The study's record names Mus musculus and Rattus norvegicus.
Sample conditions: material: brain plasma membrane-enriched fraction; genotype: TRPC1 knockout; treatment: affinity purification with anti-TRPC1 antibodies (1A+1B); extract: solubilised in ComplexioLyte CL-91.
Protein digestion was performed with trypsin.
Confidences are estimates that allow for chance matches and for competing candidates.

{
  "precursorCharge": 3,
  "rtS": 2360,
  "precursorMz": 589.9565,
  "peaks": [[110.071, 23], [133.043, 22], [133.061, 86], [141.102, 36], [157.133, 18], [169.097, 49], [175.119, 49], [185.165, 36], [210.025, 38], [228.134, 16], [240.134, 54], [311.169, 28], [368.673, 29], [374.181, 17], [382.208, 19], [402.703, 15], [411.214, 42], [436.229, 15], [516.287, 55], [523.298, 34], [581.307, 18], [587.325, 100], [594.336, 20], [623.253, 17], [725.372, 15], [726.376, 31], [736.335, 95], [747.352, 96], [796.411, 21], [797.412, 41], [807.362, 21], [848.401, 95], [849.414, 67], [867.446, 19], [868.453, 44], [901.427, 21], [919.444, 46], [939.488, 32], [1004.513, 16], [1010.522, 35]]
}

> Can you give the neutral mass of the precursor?
1766.848 Da, found by subtracting 1.00728 from the m/z and multiplying the difference by 3.

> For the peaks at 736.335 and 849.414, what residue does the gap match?
The match is leucine or isoleucine (L/I): gap 113.079, residue mass 113.084.

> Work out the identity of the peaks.
y1 (175.119), y4 (516.287), y5 (587.325), y6 (747.352), y6(2+) (374.181), y7 (848.401), y8 (919.444), b2 (228.134), b4 (436.229), b7 (736.335), b7(2+) (368.673), b8 (849.414), y8-H2O (901.427), immonium H (110.071), immonium C(cam) (133.043)

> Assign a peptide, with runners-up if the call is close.
* LNAHGQDIATC[+57.0215]ANNLR [near certain, 99%]

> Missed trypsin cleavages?
None were missed.